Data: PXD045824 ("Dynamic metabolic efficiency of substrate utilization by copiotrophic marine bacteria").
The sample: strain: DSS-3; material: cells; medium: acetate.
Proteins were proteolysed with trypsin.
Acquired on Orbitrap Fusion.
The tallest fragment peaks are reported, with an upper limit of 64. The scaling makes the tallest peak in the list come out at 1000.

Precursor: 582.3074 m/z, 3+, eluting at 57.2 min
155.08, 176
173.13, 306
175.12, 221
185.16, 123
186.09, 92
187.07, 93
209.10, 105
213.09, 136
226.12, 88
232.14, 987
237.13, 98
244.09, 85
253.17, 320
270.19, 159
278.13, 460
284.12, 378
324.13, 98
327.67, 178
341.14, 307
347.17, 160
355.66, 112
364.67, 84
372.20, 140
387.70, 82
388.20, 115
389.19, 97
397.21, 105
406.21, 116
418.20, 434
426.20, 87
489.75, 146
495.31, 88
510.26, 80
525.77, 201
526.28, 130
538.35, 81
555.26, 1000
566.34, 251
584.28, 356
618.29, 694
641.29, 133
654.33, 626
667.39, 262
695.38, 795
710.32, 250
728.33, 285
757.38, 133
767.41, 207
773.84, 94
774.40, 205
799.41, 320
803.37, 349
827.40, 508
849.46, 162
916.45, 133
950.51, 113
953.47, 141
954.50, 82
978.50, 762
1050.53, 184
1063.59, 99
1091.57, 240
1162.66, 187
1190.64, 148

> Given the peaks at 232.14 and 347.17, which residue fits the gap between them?
Gap: 115.03 | Match: aspartate (D) | Residue mass: 115.03

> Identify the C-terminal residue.
The residue is arginine (R).

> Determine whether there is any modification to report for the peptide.
None.

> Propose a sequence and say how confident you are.
LRPGAAEPGEIVHADGR
Assignment confidence: 99%

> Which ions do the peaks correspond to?
* 175.12 = y1
* 232.14 = y2
* 347.17 = y3
* 418.20 = y4
* 555.26 = y5
* 278.13 = y5²⁺
* 654.33 = y6
* 327.67 = y6²⁺
* 767.41 = y7
* 953.47 = y9
* 1050.53 = y10
* 525.77 = y10²⁺
* 270.19 = b2
* 495.31 = b5
* 566.34 = b6
* 695.38 = b7
* 849.46 = b9
* 978.50 = b10
* 489.75 = b10²⁺
* 1091.57 = b11
* 1190.64 = b12
* 757.38 = b15²⁺
* 253.17 = b2-NH3
* 388.20 = b8-NH3²⁺
* 538.35 = a6
* 667.39 = a7
* 950.51 = a10
* 1063.59 = a11
* 1162.66 = a12
* 155.08 = PG internal
* 187.07 = GE internal
* 209.10 = HA internal
* 226.12 = PGA internal
* 237.13 = VH internal
* 244.09 = ADG internal
* 284.12 = EPG internal
* 324.13 = HAD internal
* 397.21 = PGEI internal
* 426.20 = PGAAE internal

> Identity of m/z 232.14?
Peak at m/z 232.14, assigned y2: the last 2 residues (GR), charge 1+.

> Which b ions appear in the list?
b2, b5, b6, b7, b9, b10, b11, b12 and b15.

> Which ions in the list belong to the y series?
y1, y2, y3, y4, y5, y6, y7, y9 and y10.

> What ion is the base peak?
Assignment for m/z 555.26: y5, i.e. the last 5 residues (HADGR), charge 1+.